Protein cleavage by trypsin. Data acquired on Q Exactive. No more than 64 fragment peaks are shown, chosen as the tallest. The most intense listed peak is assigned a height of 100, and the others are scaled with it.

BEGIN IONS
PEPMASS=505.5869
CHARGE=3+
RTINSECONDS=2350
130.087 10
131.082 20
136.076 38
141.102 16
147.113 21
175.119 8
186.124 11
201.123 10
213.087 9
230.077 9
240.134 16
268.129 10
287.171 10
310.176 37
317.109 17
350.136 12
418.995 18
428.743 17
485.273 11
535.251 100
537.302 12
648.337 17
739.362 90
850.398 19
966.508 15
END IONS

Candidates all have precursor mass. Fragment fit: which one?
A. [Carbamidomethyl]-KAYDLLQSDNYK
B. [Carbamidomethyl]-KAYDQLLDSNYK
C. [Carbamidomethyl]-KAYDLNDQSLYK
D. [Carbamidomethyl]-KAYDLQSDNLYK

It's D: [Carbamidomethyl]-KAYDLQSDNLYK. b and y ions with a match: 6 for A, 6 for B, 6 for C and 8 for D.

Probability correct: 0.85
Ion assignments: 130.087: y1-NH3, 136.076: Y immonium, 147.113: y1, 186.124: b1, 230.077: internal-DN, 240.134: b2-NH3, 268.129: b4(2+), 310.176: y2, 317.109: internal-SDN, 350.136: internal-AYD, 535.251: b4, 537.302: y4, 648.337: b5, 739.362: y6, 850.398: y7-NH3